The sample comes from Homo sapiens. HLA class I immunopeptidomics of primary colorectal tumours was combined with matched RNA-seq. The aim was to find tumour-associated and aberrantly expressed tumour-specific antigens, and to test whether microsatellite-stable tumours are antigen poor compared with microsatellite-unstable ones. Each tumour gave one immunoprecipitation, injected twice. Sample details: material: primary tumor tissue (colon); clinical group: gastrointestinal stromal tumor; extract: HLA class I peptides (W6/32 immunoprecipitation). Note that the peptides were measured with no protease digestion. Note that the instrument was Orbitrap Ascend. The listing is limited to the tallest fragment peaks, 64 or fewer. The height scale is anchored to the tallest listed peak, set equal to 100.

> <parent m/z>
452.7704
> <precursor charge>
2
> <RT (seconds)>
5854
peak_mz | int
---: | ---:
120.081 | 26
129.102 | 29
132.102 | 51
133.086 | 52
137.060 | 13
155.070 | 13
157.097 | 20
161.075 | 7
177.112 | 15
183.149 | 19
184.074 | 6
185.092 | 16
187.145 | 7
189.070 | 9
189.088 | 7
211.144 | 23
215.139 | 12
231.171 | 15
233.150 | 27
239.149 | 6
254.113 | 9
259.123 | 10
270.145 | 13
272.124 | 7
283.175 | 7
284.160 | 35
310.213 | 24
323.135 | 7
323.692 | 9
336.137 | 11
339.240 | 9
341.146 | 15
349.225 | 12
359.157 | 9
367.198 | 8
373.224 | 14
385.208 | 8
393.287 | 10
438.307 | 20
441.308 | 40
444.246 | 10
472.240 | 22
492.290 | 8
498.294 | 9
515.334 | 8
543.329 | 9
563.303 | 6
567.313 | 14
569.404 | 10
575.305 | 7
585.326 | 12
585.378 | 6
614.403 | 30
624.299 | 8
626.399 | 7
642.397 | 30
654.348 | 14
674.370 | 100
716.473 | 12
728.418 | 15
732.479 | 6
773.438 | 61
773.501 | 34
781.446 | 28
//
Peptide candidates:
  MGFKPLVL (prob. 0.99)
Molecular formula: C44H73N9O9S; Calculated monoisotopic mass: 903.5252 Da; Intensity explained: 40%; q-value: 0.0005; From protein: X-ray repair cross-complementing protein 6 (XRCC6, P12956); Order not fixed by the main ion series: P5-L6
Fragment assignments: imm. F 120.08, y_1 132.10, a_2 161.08, b_2 189.07, y_2 231.17, int. PLV 310.21, b_3 336.14, int. KPL 339.24, int. FKP 373.22, int. KPLV 438.31, y_4 441.31, y_5 569.40, b_6 674.37, y_6 716.47, b_7 773.44, y_7 773.50